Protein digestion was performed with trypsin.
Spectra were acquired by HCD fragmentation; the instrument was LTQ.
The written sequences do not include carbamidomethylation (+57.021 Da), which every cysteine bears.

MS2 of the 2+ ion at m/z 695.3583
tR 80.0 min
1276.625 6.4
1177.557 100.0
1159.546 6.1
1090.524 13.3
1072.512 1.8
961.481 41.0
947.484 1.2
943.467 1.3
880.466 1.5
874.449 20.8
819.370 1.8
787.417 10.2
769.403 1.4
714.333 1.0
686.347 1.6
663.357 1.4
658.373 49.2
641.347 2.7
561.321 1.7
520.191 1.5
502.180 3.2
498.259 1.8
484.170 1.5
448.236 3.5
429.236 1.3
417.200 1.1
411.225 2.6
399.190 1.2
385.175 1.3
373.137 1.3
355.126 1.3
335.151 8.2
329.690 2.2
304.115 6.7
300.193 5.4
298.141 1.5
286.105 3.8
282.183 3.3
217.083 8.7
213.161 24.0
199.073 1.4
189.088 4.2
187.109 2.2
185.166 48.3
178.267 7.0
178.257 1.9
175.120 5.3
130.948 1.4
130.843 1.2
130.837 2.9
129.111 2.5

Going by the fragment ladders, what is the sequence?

Precursor: m/z 695.3583; charge: 2+; neutral mass: 1388.702 Da.

y ladder from the C-terminus, baseline water + proton = 19.018:
y1 175.120: +156.102 = R
y2 335.151: +160.031 = C(+57.02)
y3 448.236: +113.085 = L/I
y4 561.321: +113.085 = L/I
y5 658.373: +97.052 = P
y6 787.417: +129.044 = E
y7 874.449: +87.032 = S
y8 961.481: +87.032 = S
y9 1090.524: +129.043 = E
y10 1177.557: +87.033 = S
y11 1276.625: +99.068 = V
Last y ion to MH+: 113.08 = L/I

Start at 1.007 (a proton) and follow the b series from the N-terminus:
b2 213.161: +212.154 = tentatively L/I + V, order unknown
b3 300.193: +87.032 = S
b4 429.236: +129.043 = E

Spectrum assigned to IVSESSEPLICR (calc. 1388.697 Da). The ladders do not distinguish L from I.

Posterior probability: 99%
Ions assigned: 175.120 = y1; 185.166 = a2; 187.109 = int VS; 189.088 = int SE-CO; 199.073 = int SE-H2O; 213.161 = b2; 217.083 = int SE; 282.183 = b3-H2O; 286.105 = int SES-H2O; 300.193 = b3; 304.115 = int SES; 335.151 = y2; 411.225 = b4-H2O; 429.236 = b4; 448.236 = y3; 498.259 = b5-H2O; 561.321 = y4; 641.347 = y5-NH3; 658.373 = y5; 686.347 = precursor-H2O^2; 714.333 = b7-H2O; 769.403 = y6-H2O; 787.417 = y6; 874.449 = y7; 943.467 = y8-H2O; 961.481 = y8; 1072.512 = y9-H2O; 1090.524 = y9; 1159.546 = y10-H2O; 1177.557 = y10; 1276.625 = y11